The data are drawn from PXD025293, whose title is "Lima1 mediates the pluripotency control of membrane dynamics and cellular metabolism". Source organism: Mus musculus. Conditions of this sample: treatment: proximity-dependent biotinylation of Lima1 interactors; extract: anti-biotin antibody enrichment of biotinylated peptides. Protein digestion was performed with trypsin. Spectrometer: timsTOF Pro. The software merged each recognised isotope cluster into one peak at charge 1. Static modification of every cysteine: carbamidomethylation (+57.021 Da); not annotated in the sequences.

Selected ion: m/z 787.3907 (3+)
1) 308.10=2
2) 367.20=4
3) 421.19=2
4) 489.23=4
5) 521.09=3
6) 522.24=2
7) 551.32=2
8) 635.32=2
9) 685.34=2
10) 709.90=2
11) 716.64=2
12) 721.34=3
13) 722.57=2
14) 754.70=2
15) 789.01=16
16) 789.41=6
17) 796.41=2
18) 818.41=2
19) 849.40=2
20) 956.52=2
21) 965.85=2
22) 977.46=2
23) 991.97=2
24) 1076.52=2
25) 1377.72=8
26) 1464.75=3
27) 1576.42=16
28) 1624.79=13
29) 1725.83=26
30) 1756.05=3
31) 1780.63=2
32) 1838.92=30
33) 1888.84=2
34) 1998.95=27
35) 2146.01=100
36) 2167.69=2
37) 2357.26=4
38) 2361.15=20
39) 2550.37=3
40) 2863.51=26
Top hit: TIFCLTCSPHHENLVAIGYK 90%
Mods: only the fixed ones
Molecular formula: C105H162N28O30S2
Precursor error: +2.1 ppm
Bond coverage: 9 of 19
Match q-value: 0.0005
Protein match: Gem-associated protein 5 (Gemin5, Q8BX17)
Organism: Mus musculus
Residues the ladder does not order: T1-I2, P9-V15, A16-I17, G18-K20
Fragment ions:
| m/z | ion |
|---|---|
| 2146.01 | y(18) |
| 1838.92 | y(16) |
| 1998.95 | y(17) |
| 1725.83 | y(15) |
| 1624.79 | y(14) |
| 1377.72 | y(12) |
| 367.20 | y(3) |
| 1464.75 | y(13) |
| 522.24 | b(4) |
| 421.19 | int IFC |
| 635.32 | b(5) |
| 308.10 | int FC |
| 551.32 | y(5) |